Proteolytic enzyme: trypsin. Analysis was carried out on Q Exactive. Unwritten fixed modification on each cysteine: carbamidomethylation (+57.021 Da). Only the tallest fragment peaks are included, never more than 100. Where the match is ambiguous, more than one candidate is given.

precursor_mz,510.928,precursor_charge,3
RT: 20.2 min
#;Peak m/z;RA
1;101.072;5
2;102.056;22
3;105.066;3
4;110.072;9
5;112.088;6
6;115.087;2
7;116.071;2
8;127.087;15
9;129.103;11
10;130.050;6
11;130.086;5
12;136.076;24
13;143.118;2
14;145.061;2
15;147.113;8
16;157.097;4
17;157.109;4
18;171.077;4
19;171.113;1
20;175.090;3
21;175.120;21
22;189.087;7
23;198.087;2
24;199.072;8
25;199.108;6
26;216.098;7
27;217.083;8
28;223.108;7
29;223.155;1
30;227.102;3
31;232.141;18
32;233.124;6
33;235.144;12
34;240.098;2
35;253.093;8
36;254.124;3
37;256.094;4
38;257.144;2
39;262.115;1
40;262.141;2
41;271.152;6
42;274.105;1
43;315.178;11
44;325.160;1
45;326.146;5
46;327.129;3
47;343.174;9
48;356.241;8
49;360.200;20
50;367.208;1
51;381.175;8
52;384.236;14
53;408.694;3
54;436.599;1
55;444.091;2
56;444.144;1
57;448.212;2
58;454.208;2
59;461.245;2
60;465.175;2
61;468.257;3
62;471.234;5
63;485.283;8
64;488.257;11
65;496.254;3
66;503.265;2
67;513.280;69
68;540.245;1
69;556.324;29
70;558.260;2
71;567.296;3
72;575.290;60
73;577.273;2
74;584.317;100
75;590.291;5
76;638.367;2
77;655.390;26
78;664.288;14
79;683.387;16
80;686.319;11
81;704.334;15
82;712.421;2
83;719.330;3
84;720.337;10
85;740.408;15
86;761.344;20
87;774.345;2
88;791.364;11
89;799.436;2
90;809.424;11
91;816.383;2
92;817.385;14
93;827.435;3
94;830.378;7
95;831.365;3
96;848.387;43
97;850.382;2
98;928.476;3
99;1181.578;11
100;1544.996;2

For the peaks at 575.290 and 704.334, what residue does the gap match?
The step is 129.044; glutamate (E) has residue mass 129.043 and matches it.

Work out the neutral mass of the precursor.
M = (m/z − 1.00728) × 3 = 1529.762 Da.

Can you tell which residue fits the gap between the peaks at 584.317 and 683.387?
The gap is 99.070, which matches valine (V), residue mass 99.068.

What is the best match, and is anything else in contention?
RNLEAVGSESQQGR, very high, 99%

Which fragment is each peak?
175.120 [y1]; 232.141 [y2]; 360.200 [y3]; 488.257 [y4]; 575.290 [y5]; 704.334 [y6]; 791.364 [y7]; 848.387 [y8]; 271.152 [b2]; 384.236 [b3]; 513.280 [b4]; 257.144 [b4^2+]; 584.317 [b5]; 683.387 [b6]; 740.408 [b7]; 827.435 [b8]; 157.109 [y1-H2O]; 343.174 [y3-NH3]; 471.234 [y4-NH3]; 558.260 [y5-NH3]; 686.319 [y6-H2O]; 774.345 [y7-NH3]; 830.378 [y8-H2O]; 831.365 [y8-NH3]; 254.124 [b2-NH3]; 367.208 [b3-NH3]; 496.254 [b4-NH3]; 567.296 [b5-NH3]; 809.424 [b8-H2O]; 356.241 [a3]; 485.283 [a4]; 556.324 [a5]; 655.390 [a6]; 129.103 [int(VG-CO)]; 143.118 [int(AV-CO)]; 145.061 [int(GS)]; 157.097 [int(VG)]; 171.113 [int(AV)]; 189.087 [int(SE-CO)]; 198.087 [int(SQ-H2O)]; 199.072 [int(SE-H2O)]; 216.098 [int(SQ)]; 217.083 [int(SE)]; 256.094 [int(GSE-H2O)]; 274.105 [int(GSE)]; 101.072 [Q immonium]; 102.056 [E immonium]; 112.088 [R-NH3 immonium]